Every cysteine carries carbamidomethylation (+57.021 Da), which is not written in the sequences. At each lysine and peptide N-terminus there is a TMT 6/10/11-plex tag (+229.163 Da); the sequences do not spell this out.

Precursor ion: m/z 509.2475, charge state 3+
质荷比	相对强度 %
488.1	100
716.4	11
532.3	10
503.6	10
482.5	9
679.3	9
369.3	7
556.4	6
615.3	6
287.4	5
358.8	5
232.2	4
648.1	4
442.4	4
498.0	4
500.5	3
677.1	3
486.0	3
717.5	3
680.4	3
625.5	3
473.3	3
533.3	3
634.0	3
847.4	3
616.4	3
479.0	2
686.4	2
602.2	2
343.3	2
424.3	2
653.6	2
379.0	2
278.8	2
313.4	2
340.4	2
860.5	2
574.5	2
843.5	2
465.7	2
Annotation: b4 = 716.4; y4 = 532.3; parent-H2O+++ = 503.6; y5 = 679.3; y3 = 369.3; b3 = 556.4; y2 = 232.2; b2 = 442.4; b4 iso1 = 717.5; y5 iso1 = 680.4; y4 iso1 = 533.3; b5 = 847.4; b1 = 343.3
Best candidate: LVNCMM[+15.9949]YHGR - high, 99%
Mods: oxidation on M6; Calculated monoisotopic mass: 1524.7203 Da; Share of listed intensity explained: 29%; Organism: Paratrimastix pyriformis

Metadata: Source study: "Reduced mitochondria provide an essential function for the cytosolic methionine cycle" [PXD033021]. The origin of the sample is Paratrimastix pyriformis. Conditions of this sample: material: cells; tmt channels: differential centrifugation subcellular fractions (LOPIT). Digest: trypsin. Instrument: Orbitrap Fusion; fragmentation: CID. The fragment scans are low resolution (about ±0.5 m/z).